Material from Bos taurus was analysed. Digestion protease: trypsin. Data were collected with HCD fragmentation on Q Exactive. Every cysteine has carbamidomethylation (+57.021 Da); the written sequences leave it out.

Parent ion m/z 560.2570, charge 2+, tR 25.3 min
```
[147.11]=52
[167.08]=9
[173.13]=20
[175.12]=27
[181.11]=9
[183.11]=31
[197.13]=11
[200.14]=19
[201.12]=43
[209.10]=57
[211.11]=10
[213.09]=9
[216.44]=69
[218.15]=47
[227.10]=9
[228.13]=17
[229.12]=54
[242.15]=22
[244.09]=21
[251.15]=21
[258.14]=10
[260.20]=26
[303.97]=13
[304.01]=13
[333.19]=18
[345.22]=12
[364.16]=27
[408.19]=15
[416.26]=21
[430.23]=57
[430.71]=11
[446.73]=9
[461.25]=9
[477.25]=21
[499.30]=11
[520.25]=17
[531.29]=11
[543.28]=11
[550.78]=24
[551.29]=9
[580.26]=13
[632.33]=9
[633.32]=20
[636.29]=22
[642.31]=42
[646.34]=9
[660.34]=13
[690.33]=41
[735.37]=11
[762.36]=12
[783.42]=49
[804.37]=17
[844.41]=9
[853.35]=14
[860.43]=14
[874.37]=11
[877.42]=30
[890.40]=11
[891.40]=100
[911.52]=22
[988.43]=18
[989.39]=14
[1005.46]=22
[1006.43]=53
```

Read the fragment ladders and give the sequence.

The precursor ion at m/z 560.2570 carries charge 2+, so its neutral mass is 1118.499 Da.

Series: y; read from: C-terminus; start: water plus a proton (19.018):
y1 147.11: +128.09 = K
y2 333.19: +186.08 = W
y3 461.25: +128.06 = Q
y(n) 690.33: +229.08 = possibly D + N (order not shown)
y(n) 804.37: +114.04 = N
y(n) 891.40: +87.03 = S
y(n) 1006.43: +115.03 = D
Gap between the last y ion and the whole peptide (MH+): 113.08 = L/I

Sequence with mass gaps: LDSN<229.08>QWK. I and L are not distinguished.

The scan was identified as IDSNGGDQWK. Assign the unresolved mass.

- GGD: calculated 229.070, observed 229.08
The peptide's calculated mass is 1118.499 Da.

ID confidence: 99%
Interpreted peaks: {"147.11": "y_1", "201.12": "a_2", "211.11": "b_2-H2O", "229.12": "b_2", "333.19": "y_2", "461.25": "y_3", "690.33": "y_6", "804.37": "y_7", "874.37": "y_8-NH3", "891.40": "y_8", "988.43": "y_9-H2O", "989.39": "y_9-NH3", "1006.43": "y_9"}
Probable second peptide in the scan: HAKPPDVDLK [z=2] - b_2 209.10, y_2 260.20, b_6 646.34, y_7 783.42, b_8 860.43, y_8 911.52